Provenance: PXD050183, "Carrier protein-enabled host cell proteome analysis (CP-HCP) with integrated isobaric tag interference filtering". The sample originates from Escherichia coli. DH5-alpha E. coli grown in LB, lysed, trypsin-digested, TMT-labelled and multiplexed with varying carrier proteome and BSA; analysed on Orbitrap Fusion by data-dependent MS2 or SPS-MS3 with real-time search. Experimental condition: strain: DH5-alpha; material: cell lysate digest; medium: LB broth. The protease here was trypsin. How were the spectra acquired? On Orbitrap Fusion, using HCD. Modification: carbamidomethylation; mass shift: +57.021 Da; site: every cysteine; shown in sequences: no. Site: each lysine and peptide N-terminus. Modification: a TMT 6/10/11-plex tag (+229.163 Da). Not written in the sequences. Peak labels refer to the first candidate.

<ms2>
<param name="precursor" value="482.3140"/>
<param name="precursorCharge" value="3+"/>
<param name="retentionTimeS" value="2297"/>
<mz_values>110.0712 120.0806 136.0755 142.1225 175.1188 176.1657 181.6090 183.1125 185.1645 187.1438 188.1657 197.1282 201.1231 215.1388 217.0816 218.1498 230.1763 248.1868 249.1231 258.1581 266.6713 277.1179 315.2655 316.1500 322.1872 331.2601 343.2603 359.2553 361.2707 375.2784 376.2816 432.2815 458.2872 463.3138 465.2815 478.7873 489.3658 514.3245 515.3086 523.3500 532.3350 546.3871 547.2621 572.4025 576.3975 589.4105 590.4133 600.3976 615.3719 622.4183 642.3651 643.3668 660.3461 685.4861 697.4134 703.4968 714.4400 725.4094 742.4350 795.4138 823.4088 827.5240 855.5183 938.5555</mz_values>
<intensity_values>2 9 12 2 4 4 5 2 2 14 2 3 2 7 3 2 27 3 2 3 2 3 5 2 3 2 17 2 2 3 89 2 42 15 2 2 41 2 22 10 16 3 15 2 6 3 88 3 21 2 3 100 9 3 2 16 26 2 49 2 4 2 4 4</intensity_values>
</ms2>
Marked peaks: 376.2816 (y(1)), 489.3658 (y(2)), 590.4133 (y(3)), 703.4968 (y(4)), 343.2603 (b(1)), 458.2872 (b(2)), 515.3086 (b(3)), 643.3668 (b(4)), 742.4350 (b(5)), 855.5183 (b(6)), 359.2553 (y(1)-NH3), 572.4025 (y(3)-H2O), 685.4861 (y(4)-H2O), 725.4094 (b(5)-NH3), 938.5555 (b(7)-H2O), 315.2655 (a(1)), 615.3719 (a(4)), 714.4400 (a(5)), 827.5240 (a(6))
Peptide call: IN(deam)GQVITIK (prob. 99%)
PTMs: deamidation on N2; Formula: C60[13C]8H119N13[15N]2O18; Theoretical neutral mass: 1443.9067 Da; Precursor error: +9.3 ppm; Bond coverage: 8 of 8; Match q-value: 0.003; Protein match: Large ribosomal subunit protein uL6 (rplF, P0AG57); Position in protein: 19-27; Protein's organism: Escherichia coli; Precursor neutral mass: 1443.920 Da; Residues whose order the peaks leave open: none